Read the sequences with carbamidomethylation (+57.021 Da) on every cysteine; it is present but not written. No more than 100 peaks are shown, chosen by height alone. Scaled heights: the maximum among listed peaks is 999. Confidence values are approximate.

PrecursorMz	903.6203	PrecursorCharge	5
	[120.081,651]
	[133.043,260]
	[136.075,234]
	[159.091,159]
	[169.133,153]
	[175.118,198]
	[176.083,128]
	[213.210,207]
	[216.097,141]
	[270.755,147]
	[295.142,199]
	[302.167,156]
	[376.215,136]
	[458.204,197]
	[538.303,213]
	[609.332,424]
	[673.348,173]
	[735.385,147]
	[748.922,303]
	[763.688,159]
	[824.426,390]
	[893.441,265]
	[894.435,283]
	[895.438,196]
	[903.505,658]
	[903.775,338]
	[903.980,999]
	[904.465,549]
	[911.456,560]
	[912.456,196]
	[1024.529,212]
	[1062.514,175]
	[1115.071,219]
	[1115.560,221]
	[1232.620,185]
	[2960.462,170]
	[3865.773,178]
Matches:
  AGSPGDEETEFVPSEIFMHQAIHTIEFCLGCISNTASYLR (low)
Matched peaks: y1 at 175.12 | y4 at 538.30 | y5 at 609.33 | y7 at 824.43 | y8 at 911.46 | y9 at 1024.53 | b3 at 216.10 | y8-H2O at 893.44 | y8-NH3 at 894.44 | b4-H2O at 295.14 | imm F at 120.08 | imm C(cam) at 133.04 | imm Y at 136.08 | y8-NH3 13C at 895.44 | y8 13C at 912.46

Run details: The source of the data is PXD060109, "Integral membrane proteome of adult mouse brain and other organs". The sample was obtained from Mus musculus. The sample: genotype: wild type; material: spleen; extract: integral membrane fraction (carbonate-extracted); time: adult. For digestion, trypsin was used.